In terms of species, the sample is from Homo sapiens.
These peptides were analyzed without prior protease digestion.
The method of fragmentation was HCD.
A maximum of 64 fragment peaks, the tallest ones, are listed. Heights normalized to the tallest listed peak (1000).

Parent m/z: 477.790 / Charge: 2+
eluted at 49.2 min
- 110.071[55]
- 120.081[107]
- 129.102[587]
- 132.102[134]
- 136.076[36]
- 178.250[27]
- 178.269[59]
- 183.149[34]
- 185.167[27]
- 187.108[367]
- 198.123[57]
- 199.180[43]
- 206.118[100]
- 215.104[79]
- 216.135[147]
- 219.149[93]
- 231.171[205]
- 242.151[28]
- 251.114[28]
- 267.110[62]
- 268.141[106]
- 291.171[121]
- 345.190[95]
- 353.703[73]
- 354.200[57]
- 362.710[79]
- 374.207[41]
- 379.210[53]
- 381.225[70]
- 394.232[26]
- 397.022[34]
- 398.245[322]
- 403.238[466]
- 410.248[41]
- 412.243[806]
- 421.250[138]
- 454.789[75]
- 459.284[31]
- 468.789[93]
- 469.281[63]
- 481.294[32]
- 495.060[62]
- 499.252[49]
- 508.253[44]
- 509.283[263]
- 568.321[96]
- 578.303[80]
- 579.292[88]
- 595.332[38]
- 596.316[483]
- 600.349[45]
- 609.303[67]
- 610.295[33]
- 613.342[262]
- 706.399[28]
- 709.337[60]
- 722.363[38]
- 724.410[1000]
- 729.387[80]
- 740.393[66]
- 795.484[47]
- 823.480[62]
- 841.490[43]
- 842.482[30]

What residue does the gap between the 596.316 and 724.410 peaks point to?
The residue matching the gap of 128.094 is lysine (K), residue mass 128.095.

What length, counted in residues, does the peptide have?
It contains 8 residues.

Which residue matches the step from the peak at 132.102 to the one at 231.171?
The gap is 99.069, which matches valine (V), residue mass 99.068.

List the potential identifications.
[-17.0265]-QRLQSKVL, 99%

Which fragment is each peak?
132.102: y1, 198.123: SK-H2O internal, 216.135: SK internal, 231.171: y2, 242.151: LQ internal, 251.114: b2-NH3, 268.141: b2, 353.703: b6-H2O++, 354.200: b6-NH3++, 362.710: b6++, 381.225: b3, 403.238: b7-H2O++, 412.243: b7++, 468.789: precursor-H2O++, 469.281: precursor-NH3++, 509.283: b4, 568.321: a5, 578.303: b5-H2O, 579.292: b5-NH3, 596.316: b5, 706.399: b6-H2O, 724.410: b6, 795.484: a7, 823.480: b7

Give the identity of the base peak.
m/z 724.410: b6, the first 6 residues (QRLQSK), charge 1+.

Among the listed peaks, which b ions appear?
b2, b3, b4, b5, b6 and b7.

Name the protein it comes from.
Eukaryotic peptide chain release factor subunit 1 (ETF1, P62495), residues 244 to 251.

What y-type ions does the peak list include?
y1 and y2.